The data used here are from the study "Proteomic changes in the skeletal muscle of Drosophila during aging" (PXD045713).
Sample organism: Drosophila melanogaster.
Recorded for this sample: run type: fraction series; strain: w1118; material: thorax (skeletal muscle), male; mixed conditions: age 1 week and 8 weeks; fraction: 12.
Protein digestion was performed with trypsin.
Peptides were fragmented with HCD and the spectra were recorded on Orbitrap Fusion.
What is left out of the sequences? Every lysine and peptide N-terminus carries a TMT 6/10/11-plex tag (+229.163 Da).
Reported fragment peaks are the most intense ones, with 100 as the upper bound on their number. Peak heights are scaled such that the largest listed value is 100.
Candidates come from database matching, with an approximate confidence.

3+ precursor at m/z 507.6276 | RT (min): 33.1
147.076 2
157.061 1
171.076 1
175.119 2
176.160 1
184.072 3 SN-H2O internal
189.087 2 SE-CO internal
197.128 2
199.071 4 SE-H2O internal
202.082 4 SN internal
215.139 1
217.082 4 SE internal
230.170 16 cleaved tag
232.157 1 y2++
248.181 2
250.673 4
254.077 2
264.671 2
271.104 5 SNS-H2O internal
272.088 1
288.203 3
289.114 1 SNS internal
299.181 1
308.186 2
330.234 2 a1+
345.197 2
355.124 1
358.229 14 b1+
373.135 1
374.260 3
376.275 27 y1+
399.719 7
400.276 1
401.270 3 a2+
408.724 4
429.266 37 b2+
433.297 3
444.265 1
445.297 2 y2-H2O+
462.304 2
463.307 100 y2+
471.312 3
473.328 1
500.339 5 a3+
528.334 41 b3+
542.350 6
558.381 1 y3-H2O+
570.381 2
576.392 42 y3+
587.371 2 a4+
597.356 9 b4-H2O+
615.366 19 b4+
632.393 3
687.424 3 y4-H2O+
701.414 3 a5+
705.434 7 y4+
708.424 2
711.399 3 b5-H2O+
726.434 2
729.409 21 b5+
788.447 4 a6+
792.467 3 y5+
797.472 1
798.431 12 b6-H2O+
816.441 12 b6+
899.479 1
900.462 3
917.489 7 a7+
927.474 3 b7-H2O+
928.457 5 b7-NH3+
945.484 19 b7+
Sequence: QAVSNSEISK
ID confidence: 99%
Alternatives: none
Modified residues: only the fixed ones; Formula: C59[13C]8H115N15[15N]2O22; Calculated monoisotopic mass: 1519.8612 Da; Precursor mass error: -0.1 ppm; Matched intensity: 85%; Backbone bonds with an ion: 9 of 9; From protein: Eukaryotic translation initiation factor 4G1, isoform B (eIF4G1, A8DZ29); Protein's organism: Drosophila melanogaster; Residues whose order the peaks leave open: none